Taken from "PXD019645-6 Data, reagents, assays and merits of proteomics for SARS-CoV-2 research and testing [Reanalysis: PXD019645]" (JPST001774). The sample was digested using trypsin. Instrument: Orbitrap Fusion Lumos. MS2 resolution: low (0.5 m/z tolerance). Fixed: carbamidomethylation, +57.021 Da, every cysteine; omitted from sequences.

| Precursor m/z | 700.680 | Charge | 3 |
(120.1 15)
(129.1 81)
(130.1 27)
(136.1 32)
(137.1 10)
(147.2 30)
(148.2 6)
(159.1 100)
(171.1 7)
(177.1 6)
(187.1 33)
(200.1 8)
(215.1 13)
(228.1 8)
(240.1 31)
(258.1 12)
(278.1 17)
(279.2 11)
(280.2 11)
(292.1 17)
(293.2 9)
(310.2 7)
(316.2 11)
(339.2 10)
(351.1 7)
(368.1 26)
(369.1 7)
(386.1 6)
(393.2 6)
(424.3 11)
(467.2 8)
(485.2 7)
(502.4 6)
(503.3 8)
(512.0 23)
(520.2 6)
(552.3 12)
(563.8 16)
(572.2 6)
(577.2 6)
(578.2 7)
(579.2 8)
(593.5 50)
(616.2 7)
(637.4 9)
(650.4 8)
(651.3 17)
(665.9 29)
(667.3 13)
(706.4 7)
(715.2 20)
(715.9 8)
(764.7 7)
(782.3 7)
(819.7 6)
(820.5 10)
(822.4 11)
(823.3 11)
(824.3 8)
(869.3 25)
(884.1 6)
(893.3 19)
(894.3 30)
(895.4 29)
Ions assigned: y(1) at 147.2 | y(2) at 310.2 | y(3) at 424.3 | y(4) at 552.3 | y(5) at 667.3 | y(6) at 782.3 | y(7) at 869.3 | y(9)²⁺ at 520.2 | y(10)²⁺ at 563.8 | y(11)²⁺ at 637.4 | y(12)²⁺ at 665.9 | y(13)²⁺ at 715.2 | y(16)²⁺ at 893.3 | b(2) at 187.1 | b(3) at 316.2 | b(5) at 572.2 | b(12)²⁺ at 616.2 | y(1)-H2O at 129.1 | y(2)-H2O at 292.1 | y(13)-H2O²⁺ at 706.4 | a(2) at 159.1 | F immonium at 120.1 | Y immonium at 136.1
Proposed sequence: SVEQQVVGFSGLSDDKNYK - 99%
PTMs: none; Calculated mass: 2099.0171 Da; Matched intensity: 50%; Observed mass: 2099.018 Da